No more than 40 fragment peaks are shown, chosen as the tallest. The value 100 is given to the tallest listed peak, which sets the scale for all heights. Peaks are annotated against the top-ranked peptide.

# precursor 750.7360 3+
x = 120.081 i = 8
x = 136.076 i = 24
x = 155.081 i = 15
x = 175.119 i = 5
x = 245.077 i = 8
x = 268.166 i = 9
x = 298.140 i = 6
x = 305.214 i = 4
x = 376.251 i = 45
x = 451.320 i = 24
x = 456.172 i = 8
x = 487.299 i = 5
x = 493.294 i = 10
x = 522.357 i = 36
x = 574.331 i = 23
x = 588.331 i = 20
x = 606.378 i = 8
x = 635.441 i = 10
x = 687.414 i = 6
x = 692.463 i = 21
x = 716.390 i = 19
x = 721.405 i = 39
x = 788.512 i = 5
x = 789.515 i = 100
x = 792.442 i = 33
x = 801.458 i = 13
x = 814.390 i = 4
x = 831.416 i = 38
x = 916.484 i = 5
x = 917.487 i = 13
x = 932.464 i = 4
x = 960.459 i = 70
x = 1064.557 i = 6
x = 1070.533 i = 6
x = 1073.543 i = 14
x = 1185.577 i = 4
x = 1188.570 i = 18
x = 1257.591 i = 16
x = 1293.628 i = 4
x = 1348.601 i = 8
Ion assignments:
m/z 789.515: y5
m/z 960.459: b6
m/z 376.251: b1
m/z 831.416: b5
m/z 522.357: y2
m/z 451.320: y1
m/z 692.463: y4
m/z 588.331: b3
m/z 716.390: b4
m/z 1188.570: b8
m/z 155.081: int PG
m/z 1073.543: b7
m/z 635.441: y3
m/z 268.166: int LPG
m/z 1348.601: b9
m/z 245.077: int DE
m/z 456.172: int PDQD
m/z 305.214: intact tag
m/z 932.464: a6
m/z 814.390: b5-NH3
Call: [TMTpro]-APDQDEIDC[Carbamidomethyl]LPGLAK[TMTpro]
Estimated confidence: high
Mods: a TMTpro tag on the N-terminus, carbamidomethylation on C9 and a TMTpro tag on K15
Chemical formula: C85[13C]14H162N20[15N]4O32S
Intensity explained: 66%
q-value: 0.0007
Precursor neutral mass: 2249.186 Da

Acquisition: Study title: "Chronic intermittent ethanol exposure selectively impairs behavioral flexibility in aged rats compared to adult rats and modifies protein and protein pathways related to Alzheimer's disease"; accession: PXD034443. The sample analysed here came from Rattus norvegicus. Recorded for this sample: material: hippocampus; time: aged (70 weeks old at start); tmt mix: ethanol gavage and water gavage rats; fraction: 18. The proteins underwent trypsin digestion. Acquired on Q Exactive HF.